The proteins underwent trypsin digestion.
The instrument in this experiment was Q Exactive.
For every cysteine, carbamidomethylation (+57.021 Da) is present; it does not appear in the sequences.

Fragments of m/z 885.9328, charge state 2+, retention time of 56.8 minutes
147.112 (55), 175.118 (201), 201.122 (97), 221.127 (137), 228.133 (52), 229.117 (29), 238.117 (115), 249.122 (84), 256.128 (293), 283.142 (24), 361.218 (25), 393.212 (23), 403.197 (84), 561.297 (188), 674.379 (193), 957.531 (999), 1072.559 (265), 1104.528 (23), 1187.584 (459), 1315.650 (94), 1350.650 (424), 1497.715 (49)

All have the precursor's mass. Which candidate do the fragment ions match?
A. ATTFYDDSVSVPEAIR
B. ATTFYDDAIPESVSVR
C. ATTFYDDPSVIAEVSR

C - ATTFYDDPSVIAEVSR.

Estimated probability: 99%
Assigned peaks: 175.118 is y1, 361.218 is y3, 561.297 is y5, 674.379 is y6, 957.531 is y9, 1072.559 is y10, 1187.584 is y11, 1350.650 is y12, 1497.715 is y13, 256.128 is b3-18, 403.197 is b4-18, 201.122 is int EV-28, 221.127 is int TF-28, 229.117 is int EV, 249.122 is int TF